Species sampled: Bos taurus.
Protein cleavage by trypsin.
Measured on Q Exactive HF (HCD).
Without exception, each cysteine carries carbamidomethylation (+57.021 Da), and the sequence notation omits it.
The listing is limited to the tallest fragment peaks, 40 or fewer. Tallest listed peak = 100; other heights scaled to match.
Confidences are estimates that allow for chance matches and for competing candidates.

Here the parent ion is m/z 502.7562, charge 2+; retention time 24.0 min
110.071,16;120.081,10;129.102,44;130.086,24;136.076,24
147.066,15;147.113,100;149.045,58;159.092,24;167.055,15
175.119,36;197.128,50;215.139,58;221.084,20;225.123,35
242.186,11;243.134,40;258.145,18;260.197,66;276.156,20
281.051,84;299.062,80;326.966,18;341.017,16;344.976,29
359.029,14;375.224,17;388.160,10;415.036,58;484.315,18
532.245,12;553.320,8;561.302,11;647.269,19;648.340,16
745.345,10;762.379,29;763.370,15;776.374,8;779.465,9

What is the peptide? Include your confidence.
{"EINSWVEK": "99%"}

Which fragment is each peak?
129.102: y1-H2O, 130.086: y1-NH3, 147.113: y1, 159.092: imm. W, 215.139: a2, 225.123: b2-H2O, 243.134: b2, 258.145: y2-H2O, 276.156: y2, 375.224: y3, 388.160: NSW internal, 561.302: y4, 648.340: y5, 745.345: y6-NH3, 762.379: y6